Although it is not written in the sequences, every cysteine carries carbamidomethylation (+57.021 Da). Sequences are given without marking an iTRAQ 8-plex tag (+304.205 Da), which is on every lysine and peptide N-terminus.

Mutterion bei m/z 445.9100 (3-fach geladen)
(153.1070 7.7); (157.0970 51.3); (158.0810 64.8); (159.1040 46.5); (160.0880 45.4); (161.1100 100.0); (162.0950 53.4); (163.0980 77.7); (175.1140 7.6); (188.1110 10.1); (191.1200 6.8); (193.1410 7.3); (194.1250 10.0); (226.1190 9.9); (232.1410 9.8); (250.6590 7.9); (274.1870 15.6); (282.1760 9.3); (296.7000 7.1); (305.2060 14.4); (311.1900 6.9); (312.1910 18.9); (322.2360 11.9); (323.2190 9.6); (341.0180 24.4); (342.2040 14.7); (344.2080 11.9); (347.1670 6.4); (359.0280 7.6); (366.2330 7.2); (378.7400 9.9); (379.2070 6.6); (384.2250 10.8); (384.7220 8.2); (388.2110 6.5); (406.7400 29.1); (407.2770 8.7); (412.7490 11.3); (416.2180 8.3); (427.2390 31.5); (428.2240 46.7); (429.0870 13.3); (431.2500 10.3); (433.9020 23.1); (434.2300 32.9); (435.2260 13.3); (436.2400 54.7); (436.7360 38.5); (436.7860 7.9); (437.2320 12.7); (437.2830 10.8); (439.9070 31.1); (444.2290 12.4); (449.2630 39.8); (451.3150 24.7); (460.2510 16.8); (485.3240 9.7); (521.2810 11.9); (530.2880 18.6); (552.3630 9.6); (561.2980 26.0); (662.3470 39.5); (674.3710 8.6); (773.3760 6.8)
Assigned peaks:
y(2)	232.1410
y(3)	347.1670
b(2)-H2O	431.2500
y(8)-H2O++	435.2260
precursor-H2O+++	439.9070
y(8)++	444.2290
b(2)	449.2630
y(4)	460.2510
y(5)	561.2980
y(6)	662.3470
b(4)	674.3710
y(7)-NH3	773.3760
Suggested sequence: GSPQTTLDGR - secure
PTMs: only the fixed ones
Monoisotopic mass: 1334.7097 Da
Matched intensity: 17%
Bond coverage: 6 of 9
Protein match: Uncharacterized protein (PHATRDRAFT_44488, B7FUA4)
Protein's organism: Phaeodactylum tricornutum
Peptide ends: one end was not made by the enzyme
Order taken from the database: G1-S2, P3-Q4, G9-R10

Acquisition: The sample was prepared from Phaeodactylum tricornutum. Conditions of this sample: material: cells. Protease: trypsin. The measurements were made on LTQ Orbitrap Velos.